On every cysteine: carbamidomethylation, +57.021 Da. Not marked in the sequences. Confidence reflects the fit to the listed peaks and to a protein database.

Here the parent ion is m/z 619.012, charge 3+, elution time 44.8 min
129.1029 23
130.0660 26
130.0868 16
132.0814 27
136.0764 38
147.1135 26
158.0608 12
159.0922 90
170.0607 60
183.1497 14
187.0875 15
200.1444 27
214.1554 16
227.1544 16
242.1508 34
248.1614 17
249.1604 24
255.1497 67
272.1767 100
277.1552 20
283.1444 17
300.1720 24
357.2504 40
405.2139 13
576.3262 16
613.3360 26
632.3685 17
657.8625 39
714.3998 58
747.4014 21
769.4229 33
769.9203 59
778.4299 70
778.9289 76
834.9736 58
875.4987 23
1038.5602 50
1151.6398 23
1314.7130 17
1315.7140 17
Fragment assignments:
147.1135: y1 +K
248.1614: y2 +T
632.3685: y5 +REV
747.4014: y6 +D
875.4987: y7 +K
1038.5602: y8 +Y
1151.6398: y9 +I
576.3262: y9 2+
1314.7130: y10 +Y
657.8625: y10 2+
714.3998: y11 2+ +L
778.4299: y12 2+ +Q
834.9736: y13 2+ +L
300.1720: b2 +WL
129.1029: y1-H2O
130.0868: y1-NH3
769.4229: y12-H2O 2+
769.9203: y12-NH3 2+
272.1767: a2
613.3360: parent-NH3 3+
214.1554: internal-LQ-CO
242.1508: internal-LQ
249.1604: internal-LY-CO
277.1552: internal-LY
405.2139: internal-QLY
136.0764: Y immonium
159.0922: W immonium
778.9289: y12 2+ isotope
1315.7140: y10 isotope
ID: WLQLYIYKDREVTK
Confidence in the match: very high
Share of listed intensity explained: 77%; Bond coverage: 11 of 13; Species: Homo sapiens; Measured neutral mass: 1854.014 Da; Stretches of unproven order: R10-V12

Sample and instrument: This one is from Homo sapiens. Cleaved with trypsin. Precursor fragmentation: HCD.